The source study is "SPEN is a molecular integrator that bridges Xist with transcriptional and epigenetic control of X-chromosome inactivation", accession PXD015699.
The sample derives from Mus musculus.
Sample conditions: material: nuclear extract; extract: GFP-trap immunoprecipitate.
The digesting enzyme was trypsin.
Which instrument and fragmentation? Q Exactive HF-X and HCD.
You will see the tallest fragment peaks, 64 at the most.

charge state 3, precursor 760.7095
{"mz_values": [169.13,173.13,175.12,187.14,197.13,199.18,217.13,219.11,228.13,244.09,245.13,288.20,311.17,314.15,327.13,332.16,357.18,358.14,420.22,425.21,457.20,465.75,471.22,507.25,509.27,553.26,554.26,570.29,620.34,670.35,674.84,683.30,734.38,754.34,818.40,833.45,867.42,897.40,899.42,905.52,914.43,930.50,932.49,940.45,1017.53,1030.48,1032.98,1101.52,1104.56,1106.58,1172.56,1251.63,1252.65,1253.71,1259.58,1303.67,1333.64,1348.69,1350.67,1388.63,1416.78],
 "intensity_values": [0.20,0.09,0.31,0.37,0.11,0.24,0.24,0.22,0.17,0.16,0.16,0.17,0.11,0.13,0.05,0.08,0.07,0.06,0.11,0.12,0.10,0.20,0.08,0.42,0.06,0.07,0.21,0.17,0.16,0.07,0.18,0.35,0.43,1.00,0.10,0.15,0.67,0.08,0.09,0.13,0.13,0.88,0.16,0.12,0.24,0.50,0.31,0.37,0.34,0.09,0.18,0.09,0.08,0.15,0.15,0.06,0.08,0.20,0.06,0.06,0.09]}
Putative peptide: INENVSSSTPFSSPVNLSTSGR
Confidence: confident, 99%
Modified residues: none
Molecular formula: C95H154N28O37
Precursor error: +1.6 ppm
Source protein: Bromodomain adjacent to zinc finger domain protein 2B (Baz2b, A2AUY4)
Taxon: Mus musculus
Precursor neutral mass: 2279.107 Da
Peak assignments: 175.12 -> y1, 228.13 -> b2, 311.17 -> int(PVN), 314.15 -> int(PFS-H2O), 332.16 -> int(PFS), 357.18 -> b3, 358.14 -> int(NEN), 420.22 -> y4, 465.75 -> y9^2, 471.22 -> b4, 507.25 -> y5, 509.27 -> y10^2, 553.26 -> b5-NH3, 570.29 -> b5, 620.34 -> y6, 674.84 -> y13^2, 734.38 -> y7, 833.45 -> y8, 914.43 -> b9-H2O, 930.50 -> y9, 1017.53 -> y10, 1104.56 -> y11, 1251.63 -> y12, 1348.69 -> y13